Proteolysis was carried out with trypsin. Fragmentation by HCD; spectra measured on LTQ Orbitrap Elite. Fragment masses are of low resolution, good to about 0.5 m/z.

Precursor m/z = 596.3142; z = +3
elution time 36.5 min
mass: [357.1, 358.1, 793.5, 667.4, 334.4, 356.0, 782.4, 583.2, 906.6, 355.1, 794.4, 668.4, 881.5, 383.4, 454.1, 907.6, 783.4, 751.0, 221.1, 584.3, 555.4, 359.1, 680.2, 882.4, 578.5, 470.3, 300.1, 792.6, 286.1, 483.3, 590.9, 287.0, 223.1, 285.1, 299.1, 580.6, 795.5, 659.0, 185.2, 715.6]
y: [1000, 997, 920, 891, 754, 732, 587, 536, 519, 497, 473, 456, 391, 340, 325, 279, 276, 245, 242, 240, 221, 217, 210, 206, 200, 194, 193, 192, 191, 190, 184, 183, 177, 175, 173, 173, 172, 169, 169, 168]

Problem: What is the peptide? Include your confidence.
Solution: NMSHLPIIVDPSHAAGK
Conf.: confident

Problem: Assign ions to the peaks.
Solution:
334.4  y7^2
454.1  b8^2
470.3  b4
483.3  y5
583.2  b5
584.3  b5 M+1
667.4  y7
668.4  y7 M+1
680.2  b6
782.4  y8
783.4  y8 M+1
792.6  b15^2
793.5  b7
794.4  b7 M+1
881.5  y9
882.4  y9 M+1
906.6  b8
907.6  b8 M+1

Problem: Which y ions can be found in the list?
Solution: y5, y7, y8 and y9.

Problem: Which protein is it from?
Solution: Phospho-2-dehydro-3-deoxyheptonate aldolase (Ccel_2880, B8I874, Ruminiclostridium cellulolyticum), residues 260 to 276.